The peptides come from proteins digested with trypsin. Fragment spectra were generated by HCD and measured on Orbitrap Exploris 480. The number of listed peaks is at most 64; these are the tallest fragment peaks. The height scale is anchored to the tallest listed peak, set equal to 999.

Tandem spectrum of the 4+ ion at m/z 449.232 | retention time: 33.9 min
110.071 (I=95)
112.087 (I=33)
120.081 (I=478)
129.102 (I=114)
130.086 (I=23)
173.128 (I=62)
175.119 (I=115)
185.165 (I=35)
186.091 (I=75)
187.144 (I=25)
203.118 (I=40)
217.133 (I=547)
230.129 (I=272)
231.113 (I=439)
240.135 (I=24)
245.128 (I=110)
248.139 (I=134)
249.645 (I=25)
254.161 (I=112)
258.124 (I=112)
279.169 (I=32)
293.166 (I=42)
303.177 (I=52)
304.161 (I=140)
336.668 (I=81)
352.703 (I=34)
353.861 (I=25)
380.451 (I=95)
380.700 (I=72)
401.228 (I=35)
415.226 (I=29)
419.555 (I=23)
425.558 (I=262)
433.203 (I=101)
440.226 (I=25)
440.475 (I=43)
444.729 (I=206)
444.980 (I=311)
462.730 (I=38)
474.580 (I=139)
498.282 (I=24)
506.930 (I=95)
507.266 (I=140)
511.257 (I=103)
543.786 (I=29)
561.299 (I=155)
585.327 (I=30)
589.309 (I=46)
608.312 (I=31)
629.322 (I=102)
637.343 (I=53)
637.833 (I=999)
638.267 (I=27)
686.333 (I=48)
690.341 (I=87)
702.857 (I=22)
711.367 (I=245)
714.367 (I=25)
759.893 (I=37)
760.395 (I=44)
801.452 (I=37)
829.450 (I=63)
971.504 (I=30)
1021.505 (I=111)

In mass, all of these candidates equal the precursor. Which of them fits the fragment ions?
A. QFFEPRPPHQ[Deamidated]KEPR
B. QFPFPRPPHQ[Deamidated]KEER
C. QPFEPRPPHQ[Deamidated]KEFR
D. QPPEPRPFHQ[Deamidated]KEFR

Select B (QFPFPRPPHQ[Deamidated]KEER).

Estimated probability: 0.99
Fragment matches:
m/z 110.071: imm(H)
m/z 112.087: imm(R-17)
m/z 120.081: imm(F)
m/z 175.119: y1
m/z 217.133: internal-FP-28
m/z 245.128: internal-FP
m/z 248.139: a2
m/z 254.161: internal-PR
m/z 258.124: b2-18
m/z 304.161: y2
m/z 336.668: y5-18^2
m/z 380.451: y12^4
m/z 380.700: y12^4 13C
m/z 401.228: internal-FPR
m/z 425.558: y10^3
m/z 433.203: y3
m/z 444.729: parent-18^4
m/z 444.980: parent-17^4
m/z 462.730: y7^2
m/z 474.580: y11^3
m/z 498.282: internal-PFPR
m/z 506.930: y12^3
m/z 507.266: y12^3 13C
m/z 511.257: y8^2
m/z 543.786: b9-18^2
m/z 561.299: y4
m/z 585.327: internal-PRPPH
m/z 589.309: y9^2
m/z 608.312: b10-18^2
m/z 629.322: y10-17^2
m/z 637.833: y10^2
m/z 690.341: y5
m/z 702.857: y11-17^2
m/z 711.367: y11^2
m/z 714.367: internal-PRPPHQ[Deamidated]
m/z 759.893: y12^2
m/z 760.395: y12^2 13C
m/z 1021.505: y8